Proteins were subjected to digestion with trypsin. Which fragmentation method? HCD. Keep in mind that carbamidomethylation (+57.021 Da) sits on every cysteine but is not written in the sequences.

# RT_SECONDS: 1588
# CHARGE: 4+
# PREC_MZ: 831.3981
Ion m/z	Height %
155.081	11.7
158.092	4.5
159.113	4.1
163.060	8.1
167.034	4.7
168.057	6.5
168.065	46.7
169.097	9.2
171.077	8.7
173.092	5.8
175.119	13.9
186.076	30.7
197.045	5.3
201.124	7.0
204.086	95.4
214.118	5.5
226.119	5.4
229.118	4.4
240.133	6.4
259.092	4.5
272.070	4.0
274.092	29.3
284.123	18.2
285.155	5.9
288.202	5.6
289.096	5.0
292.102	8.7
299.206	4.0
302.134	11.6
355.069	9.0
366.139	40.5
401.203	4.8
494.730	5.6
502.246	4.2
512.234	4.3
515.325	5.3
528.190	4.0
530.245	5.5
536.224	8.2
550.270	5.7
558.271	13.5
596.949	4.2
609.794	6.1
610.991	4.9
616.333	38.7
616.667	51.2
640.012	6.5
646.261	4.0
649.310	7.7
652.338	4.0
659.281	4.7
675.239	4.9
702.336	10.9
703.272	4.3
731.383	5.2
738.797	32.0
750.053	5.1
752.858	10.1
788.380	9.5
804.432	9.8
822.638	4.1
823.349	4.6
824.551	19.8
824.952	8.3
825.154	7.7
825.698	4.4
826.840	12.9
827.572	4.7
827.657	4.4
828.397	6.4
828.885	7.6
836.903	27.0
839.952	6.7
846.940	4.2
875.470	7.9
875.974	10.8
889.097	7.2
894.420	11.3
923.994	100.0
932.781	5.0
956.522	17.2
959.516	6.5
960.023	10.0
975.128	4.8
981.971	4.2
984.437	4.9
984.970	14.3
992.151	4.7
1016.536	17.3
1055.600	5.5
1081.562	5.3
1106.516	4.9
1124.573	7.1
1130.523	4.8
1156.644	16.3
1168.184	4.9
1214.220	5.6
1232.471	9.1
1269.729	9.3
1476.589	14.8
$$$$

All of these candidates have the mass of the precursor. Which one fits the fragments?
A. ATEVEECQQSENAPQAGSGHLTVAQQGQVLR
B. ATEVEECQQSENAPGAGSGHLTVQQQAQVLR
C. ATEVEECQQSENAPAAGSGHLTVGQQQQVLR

ATEVEECQQSENAPAAGSGHLTVGQQQQVLR, listed as C.

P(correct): 0.99
Ion assignments: {"155.081": "b2-18", "158.092": "y1-17", "173.092": "b2", "175.119": "y1", "240.133": "internal APA", "284.123": "b3-18", "285.155": "internal VGQ", "288.202": "y2", "302.134": "b3", "401.203": "b4", "502.246": "a5", "512.234": "b5-18", "515.325": "y4", "530.245": "b5", "616.333": "y18^3+", "616.667": "y18^3+ isotope", "640.012": "y19^3+", "659.281": "b6", "750.053": "y22^3+", "788.380": "y29^4+", "804.432": "y15^2+", "839.952": "y16^2+", "875.470": "y17^2+", "875.974": "y17^2+ isotope", "923.994": "y18^2+", "956.522": "y8", "959.516": "y19^2+", "960.023": "y19^2+ isotope", "1016.536": "y20^2+", "1055.600": "y9", "1124.573": "y22^2+", "1156.644": "y10", "1269.729": "y11", "1476.589": "b13"}